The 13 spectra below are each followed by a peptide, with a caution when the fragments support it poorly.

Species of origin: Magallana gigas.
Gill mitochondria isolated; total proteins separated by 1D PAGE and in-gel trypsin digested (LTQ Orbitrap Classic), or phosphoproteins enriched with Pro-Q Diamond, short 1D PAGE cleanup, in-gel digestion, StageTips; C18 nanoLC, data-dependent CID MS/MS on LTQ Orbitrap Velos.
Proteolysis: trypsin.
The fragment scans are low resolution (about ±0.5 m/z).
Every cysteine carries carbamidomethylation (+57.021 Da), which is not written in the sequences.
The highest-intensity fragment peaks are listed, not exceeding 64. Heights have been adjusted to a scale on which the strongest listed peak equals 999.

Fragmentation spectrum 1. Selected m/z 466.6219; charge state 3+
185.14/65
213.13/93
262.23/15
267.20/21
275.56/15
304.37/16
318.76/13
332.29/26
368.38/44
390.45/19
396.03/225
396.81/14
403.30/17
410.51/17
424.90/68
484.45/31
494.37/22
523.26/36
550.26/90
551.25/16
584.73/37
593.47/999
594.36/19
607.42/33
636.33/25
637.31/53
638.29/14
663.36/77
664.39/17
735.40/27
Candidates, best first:
1. LVPIAIQLFQQK - 0.99
Chemical formula: C67H112N16O16
Measured neutral mass: 1396.844 Da
Fragment ions: a2 = 185.14, b2 = 213.13, y5++ = 332.29, b7++ = 368.38, y6++ = 396.03, b8++ = 424.90, b5 = 494.37, y4 = 550.26, y4 isotope = 551.25, y10++ = 593.47, b6 = 607.42, y5 = 663.36, y5 isotope = 664.39, b7 = 735.40

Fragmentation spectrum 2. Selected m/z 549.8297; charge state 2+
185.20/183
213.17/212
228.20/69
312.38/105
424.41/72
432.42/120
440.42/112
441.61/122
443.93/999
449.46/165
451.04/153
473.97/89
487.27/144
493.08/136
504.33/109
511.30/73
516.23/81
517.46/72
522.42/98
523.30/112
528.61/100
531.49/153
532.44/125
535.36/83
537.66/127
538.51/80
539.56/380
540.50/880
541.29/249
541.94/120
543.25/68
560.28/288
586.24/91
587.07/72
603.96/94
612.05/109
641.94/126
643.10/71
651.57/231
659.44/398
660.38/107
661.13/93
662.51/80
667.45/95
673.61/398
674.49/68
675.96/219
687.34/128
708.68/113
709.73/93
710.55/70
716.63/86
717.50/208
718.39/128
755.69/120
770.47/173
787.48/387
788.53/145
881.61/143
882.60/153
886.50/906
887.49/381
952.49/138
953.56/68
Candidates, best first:
1. LVVQVQDAVK - 0.99
Chemical formula: C49H87N13O15
Measured neutral mass: 1097.645 Da
Fragment ions: a2 = 185.20, b2 = 213.17, y2-H2O = 228.20, b3 = 312.38, b4 = 440.42, y8++ = 443.93, a5 = 511.30, b5-NH3 = 522.42, b5 = 539.56, parent-H2O++ = 540.50, y5-NH3 = 543.25, y5 = 560.28, y6 = 659.44, y6 isotope = 660.38, b6 = 667.45, y7-NH3 = 770.47, y7 = 787.48, y7 isotope = 788.53, y8 = 886.50, y8 isotope = 887.49, b9 = 952.49, b9 isotope = 953.56

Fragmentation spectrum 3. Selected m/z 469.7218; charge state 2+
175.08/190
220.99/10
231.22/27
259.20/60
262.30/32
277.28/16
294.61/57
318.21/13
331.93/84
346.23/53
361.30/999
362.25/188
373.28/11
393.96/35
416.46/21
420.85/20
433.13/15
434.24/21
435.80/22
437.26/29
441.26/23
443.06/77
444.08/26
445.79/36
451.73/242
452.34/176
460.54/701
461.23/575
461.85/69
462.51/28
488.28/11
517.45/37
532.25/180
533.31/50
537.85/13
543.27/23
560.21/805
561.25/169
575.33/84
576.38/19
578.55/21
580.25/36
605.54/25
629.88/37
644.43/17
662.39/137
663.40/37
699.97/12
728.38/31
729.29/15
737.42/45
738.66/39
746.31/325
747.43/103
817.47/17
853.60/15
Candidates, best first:
1. EFSDVWR - 0.99
Chemical formula: C43H59N11O13
Measured neutral mass: 937.429 Da
Fragment ions: y1 = 175.08, b2-H2O = 259.20, y5++ = 331.93, b3-H2O = 346.23, y2 = 361.30, y2 isotope = 362.25, parent-H2O++ = 460.54, b5-H2O = 560.21, b5-H2O isotope = 561.25, y4 = 575.33, y4 isotope = 576.38, y5 = 662.39, y5 isotope = 663.40, b6-H2O = 746.31, b6-H2O isotope = 747.43

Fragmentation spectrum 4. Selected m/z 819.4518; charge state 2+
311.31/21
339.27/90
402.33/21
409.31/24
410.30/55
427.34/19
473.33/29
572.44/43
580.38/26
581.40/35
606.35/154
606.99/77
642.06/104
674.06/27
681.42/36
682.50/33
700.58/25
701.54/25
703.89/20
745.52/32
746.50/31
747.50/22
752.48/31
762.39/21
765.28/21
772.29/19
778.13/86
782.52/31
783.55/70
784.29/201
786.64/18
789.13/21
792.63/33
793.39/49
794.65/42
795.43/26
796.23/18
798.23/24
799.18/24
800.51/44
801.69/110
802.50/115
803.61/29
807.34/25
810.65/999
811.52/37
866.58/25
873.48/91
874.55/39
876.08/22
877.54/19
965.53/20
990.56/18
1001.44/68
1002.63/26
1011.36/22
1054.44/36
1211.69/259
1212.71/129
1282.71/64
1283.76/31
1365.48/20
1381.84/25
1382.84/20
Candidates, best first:
1. QQVAPLQATEVANIR - 0.99
Chemical formula: C70H120N22O23
Measured neutral mass: 1636.889 Da
Fragment ions: b3-NH3 = 339.27, y3 = 402.33, b4-H2O = 409.31, b4-NH3 = 410.30, y4 = 473.33, y5 = 572.44, y11++ = 606.35, y12++ = 642.06, b7 = 765.28, y7 = 802.50, y7 isotope = 803.61, parent-H2O++ = 810.65, y8 = 873.48, y8 isotope = 874.55, y11 = 1211.69, y11 isotope = 1212.71, y12 = 1282.71, y12 isotope = 1283.76, y13 = 1381.84, y13 isotope = 1382.84

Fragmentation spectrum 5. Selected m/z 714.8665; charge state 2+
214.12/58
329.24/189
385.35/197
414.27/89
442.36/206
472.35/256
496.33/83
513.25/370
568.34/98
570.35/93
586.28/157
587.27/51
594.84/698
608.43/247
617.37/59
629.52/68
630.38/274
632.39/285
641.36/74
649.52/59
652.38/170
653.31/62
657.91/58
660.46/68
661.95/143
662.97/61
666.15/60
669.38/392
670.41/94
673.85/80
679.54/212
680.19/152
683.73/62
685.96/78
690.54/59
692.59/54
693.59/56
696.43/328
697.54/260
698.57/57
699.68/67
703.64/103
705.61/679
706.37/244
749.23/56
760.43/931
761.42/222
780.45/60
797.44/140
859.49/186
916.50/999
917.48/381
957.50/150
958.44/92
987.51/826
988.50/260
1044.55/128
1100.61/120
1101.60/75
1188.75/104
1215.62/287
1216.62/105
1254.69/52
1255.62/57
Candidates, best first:
1. NVDIAGVQCSPIR - 0.99
Chemical formula: C59H101N19O20S
Measured neutral mass: 1427.718 Da
Fragment ions: b2 = 214.12, b3 = 329.24, y3 = 385.35, a4 = 414.27, b4 = 442.36, y4 = 472.35, b5-NH3 = 496.33, b5 = 513.25, b6 = 570.35, y11++ = 608.43, y5 = 632.39, a7 = 641.36, b7-NH3 = 652.38, b7-NH3 isotope = 653.31, y12++ = 657.91, b7 = 669.38, b7 isotope = 670.41, parent-H2O++ = 705.61, y6 = 760.43, y6 isotope = 761.42, b8-NH3 = 780.45, b8 = 797.44, y7 = 859.49, y8 = 916.50, y8 isotope = 917.48, b9 = 957.50, b9 isotope = 958.44, y9 = 987.51, y9 isotope = 988.50, b10 = 1044.55, y10 = 1100.61, y10 isotope = 1101.60, y11 = 1215.62, y11 isotope = 1216.62, b12 = 1254.69

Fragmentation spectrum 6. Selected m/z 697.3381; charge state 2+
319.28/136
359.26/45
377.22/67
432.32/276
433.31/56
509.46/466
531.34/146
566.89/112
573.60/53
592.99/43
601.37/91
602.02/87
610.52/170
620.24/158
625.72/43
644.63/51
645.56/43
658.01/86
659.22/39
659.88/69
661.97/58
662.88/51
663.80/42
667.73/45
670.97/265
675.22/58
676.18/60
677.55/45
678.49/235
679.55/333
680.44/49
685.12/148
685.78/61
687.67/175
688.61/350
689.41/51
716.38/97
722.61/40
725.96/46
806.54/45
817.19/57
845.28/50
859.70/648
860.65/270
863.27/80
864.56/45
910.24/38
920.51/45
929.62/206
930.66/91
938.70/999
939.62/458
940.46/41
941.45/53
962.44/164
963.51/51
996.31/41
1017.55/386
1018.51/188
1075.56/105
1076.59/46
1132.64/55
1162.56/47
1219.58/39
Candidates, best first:
1. SSSDPNQFVLSGR - 0.99
Chemical formula: C58H92N18O22
Measured neutral mass: 1392.662 Da
Fragment ions: y3 = 319.28, b4-H2O = 359.26, b4 = 377.22, y4 = 432.32, y4 isotope = 433.31, y9++ = 509.46, y5 = 531.34, y10++ = 566.89, y11-H2O++ = 601.37, y11++ = 610.52, y6 = 678.49, parent-H2O++ = 688.61, b7 = 716.38, y7 = 806.54, b8 = 863.27, y8 = 920.51, b9 = 962.44, b9 isotope = 963.51, y9 = 1017.55, y9 isotope = 1018.51, b10 = 1075.56, b10 isotope = 1076.59, y10 = 1132.64, b11 = 1162.56

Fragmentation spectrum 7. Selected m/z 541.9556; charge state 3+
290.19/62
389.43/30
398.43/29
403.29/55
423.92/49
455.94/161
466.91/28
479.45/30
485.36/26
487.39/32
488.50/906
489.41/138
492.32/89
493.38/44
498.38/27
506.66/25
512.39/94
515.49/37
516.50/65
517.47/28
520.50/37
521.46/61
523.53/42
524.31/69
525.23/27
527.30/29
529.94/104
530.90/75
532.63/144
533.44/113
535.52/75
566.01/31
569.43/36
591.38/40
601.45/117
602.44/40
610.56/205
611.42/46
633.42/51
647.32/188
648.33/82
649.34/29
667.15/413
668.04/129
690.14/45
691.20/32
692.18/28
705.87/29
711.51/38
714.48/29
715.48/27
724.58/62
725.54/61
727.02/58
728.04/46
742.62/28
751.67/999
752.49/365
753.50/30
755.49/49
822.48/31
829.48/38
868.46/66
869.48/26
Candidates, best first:
1. VRHDSSLDINQLAR - 0.90
Chemical formula: C67H114N24O23
Measured neutral mass: 1622.845 Da
Fragment ions: b8++ = 455.94, y4 = 487.39, b9++ = 512.39, y5 = 601.45, y5 isotope = 602.44, y6 = 714.48, y7 = 829.48

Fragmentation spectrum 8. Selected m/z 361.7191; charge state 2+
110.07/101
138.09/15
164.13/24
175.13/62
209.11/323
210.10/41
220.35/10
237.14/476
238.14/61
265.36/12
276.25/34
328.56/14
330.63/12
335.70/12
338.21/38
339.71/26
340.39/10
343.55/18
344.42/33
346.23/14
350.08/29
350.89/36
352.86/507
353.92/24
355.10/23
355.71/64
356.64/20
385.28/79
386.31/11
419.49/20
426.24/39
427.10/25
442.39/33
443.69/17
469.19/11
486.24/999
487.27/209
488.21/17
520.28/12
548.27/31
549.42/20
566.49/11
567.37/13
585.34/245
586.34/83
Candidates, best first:
1. HVGPGKK - 0.70
Measured neutral mass: 721.424 Da
Fragment ions: a2 = 209.11, b2 = 237.14, b3-H2O = 276.25, parent-H2O++ = 352.86, y5 = 486.24, y5 isotope = 487.27, a6 = 548.27, y6 = 585.34, y6 isotope = 586.34

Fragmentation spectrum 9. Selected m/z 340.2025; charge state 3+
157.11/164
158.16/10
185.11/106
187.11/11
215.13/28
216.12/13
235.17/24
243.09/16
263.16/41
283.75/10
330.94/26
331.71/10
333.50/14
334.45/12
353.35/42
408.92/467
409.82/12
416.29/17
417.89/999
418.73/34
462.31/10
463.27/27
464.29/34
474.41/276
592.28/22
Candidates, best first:
1. ALELGYKPK - 0.99
Chemical formula: C48H79N11O13
Measured neutral mass: 1017.586 Da
Fragment ions: a2 = 157.11, b2 = 185.11, y6++ = 353.35, y7-H2O++ = 408.92, y7++ = 417.89, y8++ = 474.41, y5 = 592.28

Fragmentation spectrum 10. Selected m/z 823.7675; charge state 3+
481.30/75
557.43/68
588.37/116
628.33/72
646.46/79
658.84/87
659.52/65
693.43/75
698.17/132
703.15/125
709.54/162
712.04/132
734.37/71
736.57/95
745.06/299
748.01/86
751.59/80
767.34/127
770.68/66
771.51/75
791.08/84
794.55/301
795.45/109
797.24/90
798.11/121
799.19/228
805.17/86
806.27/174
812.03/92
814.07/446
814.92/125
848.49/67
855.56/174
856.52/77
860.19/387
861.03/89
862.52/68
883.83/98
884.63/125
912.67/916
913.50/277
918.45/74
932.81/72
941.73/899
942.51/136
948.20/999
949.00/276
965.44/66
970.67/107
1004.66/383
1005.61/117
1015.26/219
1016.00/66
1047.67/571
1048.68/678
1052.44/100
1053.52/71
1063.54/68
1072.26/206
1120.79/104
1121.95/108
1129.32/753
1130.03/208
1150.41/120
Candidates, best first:
1. GLGFSIAGGIGNQHIPGDNGIFVTK - 0.90
Chemical formula: C111H173N31O33
Measured neutral mass: 2468.281 Da
Fragment ions: b6-H2O = 557.43, b7-H2O = 628.33, b15++ = 712.04, b16-H2O++ = 751.59, y23+++ = 767.34, y14++ = 770.68, y15++ = 799.19, y16++ or b10-H2O = 855.56, y17++ = 883.83, y18++ = 912.67, y19++ = 948.20, y20++ = 1004.66, y10 = 1047.67, y22++ = 1121.95, y23++ = 1150.41

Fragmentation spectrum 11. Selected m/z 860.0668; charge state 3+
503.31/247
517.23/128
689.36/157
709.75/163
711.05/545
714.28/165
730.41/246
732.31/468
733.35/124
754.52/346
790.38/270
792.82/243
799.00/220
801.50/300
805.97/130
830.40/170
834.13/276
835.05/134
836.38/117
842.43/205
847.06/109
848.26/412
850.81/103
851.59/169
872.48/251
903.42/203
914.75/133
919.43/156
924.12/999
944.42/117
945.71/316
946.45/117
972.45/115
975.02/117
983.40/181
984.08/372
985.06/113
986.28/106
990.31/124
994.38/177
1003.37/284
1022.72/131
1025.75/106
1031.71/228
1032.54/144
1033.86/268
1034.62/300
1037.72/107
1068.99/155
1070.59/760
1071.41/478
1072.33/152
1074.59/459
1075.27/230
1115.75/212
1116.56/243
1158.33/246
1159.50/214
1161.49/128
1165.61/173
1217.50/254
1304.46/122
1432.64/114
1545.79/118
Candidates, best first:
1. CEQVSQPELSPCFLLTNDQANK - 0.90
Chemical formula: C108H172N30O39S2
Measured neutral mass: 2577.179 Da
Fragment ions: b4 = 517.23, y6 = 689.36, y12++ = 711.05, b6-H2O = 714.28, b6 = 732.31, b6 isotope = 733.35, y13++ = 754.52, y7 = 790.38, y8 = 903.42, y16++ = 924.12, b16++ = 945.71, y18++ = 1031.71, b10 = 1158.33

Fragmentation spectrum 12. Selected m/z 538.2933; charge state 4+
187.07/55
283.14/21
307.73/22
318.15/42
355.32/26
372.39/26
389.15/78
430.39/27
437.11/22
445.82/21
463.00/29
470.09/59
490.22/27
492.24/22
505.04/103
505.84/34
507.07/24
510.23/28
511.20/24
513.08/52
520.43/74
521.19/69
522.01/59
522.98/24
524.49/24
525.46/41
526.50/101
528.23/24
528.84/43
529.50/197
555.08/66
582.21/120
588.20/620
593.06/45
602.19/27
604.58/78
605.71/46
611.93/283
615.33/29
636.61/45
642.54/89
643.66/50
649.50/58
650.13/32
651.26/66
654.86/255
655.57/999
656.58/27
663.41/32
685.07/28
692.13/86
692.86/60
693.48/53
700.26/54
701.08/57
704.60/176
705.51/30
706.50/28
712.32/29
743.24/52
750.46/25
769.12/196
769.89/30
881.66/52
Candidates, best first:
1. GEMAPQEVTVELIVEHIKK - 0.99
Chemical formula: C95H160N24O30S
Measured neutral mass: 2149.144 Da
Fragment ions: b2 = 187.07, b3 = 318.15, b4 = 389.15, y4 = 525.46, y15-H2O+++ = 582.21, y15+++ = 588.20, y16+++ = 611.93, y11++ = 654.86, y12++ = 704.60, b7 = 743.24, y13++ = 769.12

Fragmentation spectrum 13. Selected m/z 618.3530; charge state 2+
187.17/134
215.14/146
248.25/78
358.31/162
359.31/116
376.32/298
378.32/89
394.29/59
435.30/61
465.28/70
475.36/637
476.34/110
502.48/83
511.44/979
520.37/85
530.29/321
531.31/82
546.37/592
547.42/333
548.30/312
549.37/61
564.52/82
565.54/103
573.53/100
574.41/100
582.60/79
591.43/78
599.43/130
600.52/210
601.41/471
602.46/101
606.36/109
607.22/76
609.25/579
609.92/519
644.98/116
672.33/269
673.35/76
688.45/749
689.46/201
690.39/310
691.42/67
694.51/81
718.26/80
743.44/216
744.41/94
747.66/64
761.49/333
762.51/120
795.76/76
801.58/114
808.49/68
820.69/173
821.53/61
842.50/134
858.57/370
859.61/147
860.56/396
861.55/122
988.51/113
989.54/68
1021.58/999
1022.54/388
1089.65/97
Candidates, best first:
1. TIYGLAAAVQTK - 0.99
Chemical formula: C56H94N14O17
Measured neutral mass: 1234.691 Da
Fragment ions: a2 = 187.17, b2 = 215.14, y2 = 248.25, y3-H2O = 358.31, y3 = 376.32, b3 = 378.32, b4 = 435.30, y4 = 475.36, y4 isotope = 476.34, y10-H2O++ = 502.48, y10++ = 511.44, a5 = 520.37, b5-H2O = 530.29, b5-H2O isotope = 531.31, y5 = 546.37, a6 = 591.43, y6-H2O = 599.43, b6-H2O = 601.41, b6-H2O isotope = 602.46, parent-H2O++ = 609.25, b7-H2O = 672.33, b7-H2O isotope = 673.35, y7 = 688.45, y7 isotope = 689.46, b7 = 690.39, b7 isotope = 691.42, b8-H2O = 743.44, b8-H2O isotope = 744.41, b8 = 761.49, b8 isotope = 762.51, y8 = 801.58, b9-H2O = 842.50, y9 = 858.57, y9 isotope = 859.61, b9 = 860.56, b9 isotope = 861.55, b10 = 988.51, b10 isotope = 989.54, y10 = 1021.58, y10 isotope = 1022.54, b11 = 1089.65